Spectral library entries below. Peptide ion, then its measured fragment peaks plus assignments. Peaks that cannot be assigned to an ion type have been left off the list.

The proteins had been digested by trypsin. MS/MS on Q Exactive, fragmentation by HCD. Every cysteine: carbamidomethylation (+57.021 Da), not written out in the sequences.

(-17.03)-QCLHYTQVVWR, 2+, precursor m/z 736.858
110.072:99% imm(H)
136.076:4% imm(Y)
158.093:7% y1-NH3
159.092:7% imm(W)
175.119:35% y1
200.140:4% int. QV-CO
212.104:3% int. TQ-H2O
223.157:11% int. LH-CO
228.136:4% int. QV
230.114:3% int. TQ
244.076:4% a2
251.151:8% int. LH
272.071:23% b2
273.135:7% int. HY-CO
286.155:2% int. VW
301.131:12% int. HY
329.183:4% int. TQV
344.173:16% y2-NH3
357.159:2% a3
361.199:24% y2
385.155:3% b3
443.239:4% y3-NH3
460.268:20% y3
492.246:3% int. YTQV
494.220:60% a4
522.215:73% b4
535.782:6% y8-H2O++
544.787:35% y8++
559.336:15% y4
601.328:4% y9++
657.284:17% a5
670.369:4% y5-NH3
685.279:19% b5
687.396:22% y5
768.320:5% b6-H2O
770.437:3% y6-H2O
771.424:3% y6-NH3
786.326:8% b6
788.443:90% y6
896.375:4% b7-H2O
914.385:10% b7
933.490:3% y7-H2O
934.484:4% y7-NH3
951.508:100% y7
985.463:3% a8
1013.456:13% b8
1088.568:22% y8
1112.526:9% b9
Match confidence: 99%

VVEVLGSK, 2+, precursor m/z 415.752
72.081:100% imm(V)
84.044:4% imm(E-H2O)
84.081:6% imm(K-NH3)
86.096:17% imm(L/I)
102.055:3% imm(E)
129.102:6% y1-H2O
143.118:4% int. LG-CO
147.113:5% y1
171.114:3% int. LG
171.149:74% a2
199.144:22% b2
201.124:3% int. VE-CO
229.118:7% int. VE
234.145:5% y2
291.166:17% y3
328.188:6% b3
404.250:15% y4
503.318:10% y5
614.350:6% y6-H2O
632.360:22% y6
731.430:5% y7
Match confidence: 99%

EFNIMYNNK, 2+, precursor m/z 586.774
84.044:15% imm(E-H2O)
84.081:19% imm(K-NH3)
86.096:100% imm(L/I)
87.055:27% imm(N)
102.055:11% a1
104.053:6% imm(M)
120.081:45% imm(F)
129.102:35% y1-H2O
130.086:11% y1-NH3
136.076:20% imm(Y)
147.113:16% y1
244.130:9% y2-NH3
249.123:64% a2
259.110:29% b2-H2O
261.156:22% y2
277.118:15% b2
358.173:12% y3-NH3
373.150:68% b3-H2O
375.200:34% y3
391.161:18% b3
521.236:8% y4-NH3
538.261:46% y4
669.303:58% y5
782.384:15% y6
896.425:9% y7
Match confidence: 99%

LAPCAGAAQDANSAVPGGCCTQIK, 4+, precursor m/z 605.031
184.072:5% int. NS-H2O
185.129:10% b2
186.088:3% int. AN
187.072:3% int. DA
200.104:4% int. AQ
202.083:7% int. NS
212.104:5% int. PGG
230.096:3% int. PC-CO
244.094:5% int. QD
255.110:6% int. ANS-H2O
258.091:12% int. PC
260.197:5% y2
273.120:10% int. ANS
301.116:2% int. DAN
315.132:6% int. AQD
329.128:12% int. APC
371.231:3% y3-NH3
372.135:8% int. PGGC
372.188:2% int. NSAV
388.146:2% int. DANS
388.258:3% y3
457.188:20% int. PCAGA
489.305:6% y4
502.227:2% y9-NH3++
510.736:100% y9++
528.226:17% int. PCAGAA
532.166:3% int. PGGCC
542.276:2% a6
570.278:9% b6
633.216:3% int. PGGCCT
641.312:19% b7
649.336:11% y5
712.347:8% b8
809.368:4% y6
840.404:3% b9
866.388:11% y7
923.411:35% y8
955.440:4% b10
1002.458:3% y9-H2O
1003.445:2% y9-NH3
1020.464:97% y9
1119.532:4% y10
Match confidence: 99%